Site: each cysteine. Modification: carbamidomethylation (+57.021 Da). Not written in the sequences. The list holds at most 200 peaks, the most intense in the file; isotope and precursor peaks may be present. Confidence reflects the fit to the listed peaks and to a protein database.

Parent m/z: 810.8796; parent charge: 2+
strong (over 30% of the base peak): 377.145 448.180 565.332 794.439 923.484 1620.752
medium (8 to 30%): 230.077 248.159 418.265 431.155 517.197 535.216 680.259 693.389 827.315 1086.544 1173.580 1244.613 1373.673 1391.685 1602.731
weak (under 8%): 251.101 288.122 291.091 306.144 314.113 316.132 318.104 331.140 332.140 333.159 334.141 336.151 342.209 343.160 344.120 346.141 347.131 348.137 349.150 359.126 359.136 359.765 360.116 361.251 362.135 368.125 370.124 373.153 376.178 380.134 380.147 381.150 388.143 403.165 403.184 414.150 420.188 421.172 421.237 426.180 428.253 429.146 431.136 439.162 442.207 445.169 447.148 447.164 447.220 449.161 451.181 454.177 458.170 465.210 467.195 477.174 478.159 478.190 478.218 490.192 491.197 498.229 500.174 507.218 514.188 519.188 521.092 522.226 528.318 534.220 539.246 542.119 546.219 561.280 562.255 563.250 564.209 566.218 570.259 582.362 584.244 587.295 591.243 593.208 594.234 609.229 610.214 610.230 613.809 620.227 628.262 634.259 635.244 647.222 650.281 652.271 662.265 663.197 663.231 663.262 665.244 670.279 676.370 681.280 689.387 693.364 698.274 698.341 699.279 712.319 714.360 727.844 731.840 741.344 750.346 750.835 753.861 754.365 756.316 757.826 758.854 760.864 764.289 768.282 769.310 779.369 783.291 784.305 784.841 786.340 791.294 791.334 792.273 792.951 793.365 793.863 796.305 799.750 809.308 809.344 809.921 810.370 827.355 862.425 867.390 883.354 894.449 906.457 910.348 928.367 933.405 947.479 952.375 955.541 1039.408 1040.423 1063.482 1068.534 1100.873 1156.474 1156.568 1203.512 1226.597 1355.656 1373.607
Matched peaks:
* 230.077 = b2
* 248.159 = y2
* 251.101 = internal SY
* 306.144 = internal FAS
* 334.141 = internal DFA
* 349.150 = a3
* 359.136 = b3-H2O
* 360.116 = b3-NH3
* 361.251 = y3
* 362.135 = internal SYE-H2O
* 377.145 = b3
* 380.147 = internal SYE
* 418.265 = y4
* 420.188 = a4
* 421.172 = internal DFAS
* 431.155 = b4-NH3
* 448.180 = b4
* 451.181 = internal ASYE
* 507.218 = a5
* 517.197 = b5-H2O
* 535.216 = b5
* 565.332 = y5
* 587.295 = y10++
* 613.809 = y11-H2O++
* 670.279 = a6
* 676.370 = y6-NH3
* 680.259 = b6-H2O
* 693.389 = y6
* 698.274 = b6
* 753.861 = y13++
* 754.365 = y13++ isotope
* 794.439 = y7
* 827.315 = b7
* 906.457 = y8-NH3
* 910.348 = b8-H2O
* 923.484 = y8
* 928.367 = b8
* 1039.408 = b9-NH3
* 1068.534 = y9-H2O
* 1086.544 = y9
* 1156.568 = y10-NH3
* 1173.580 = y10
* 1203.512 = b10
* 1226.597 = y11-H2O
* 1244.613 = y11
* 1373.607 = b12
* 1373.673 = y12-H2O
* 1391.685 = y12
* 1620.752 = parent
Possible sequences:
* NDFASYETQFGITK | 0.99
Modified residues: none
Elemental formula: C73H105N17O25
Theoretical neutral mass: 1619.7468 Da
Explained intensity: 73%
Protein: Alpha-mannosidase (AMS1, P22855)
Location: 853-866
Species: Saccharomyces cerevisiae

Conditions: This sample is of Saccharomyces cerevisiae origin. Recorded for this sample: strain: BY4741; material: isolated vacuoles; genotype: wild type; time: stationary phase. The peptides come from proteins digested with trypsin. The data come from timsTOF Pro.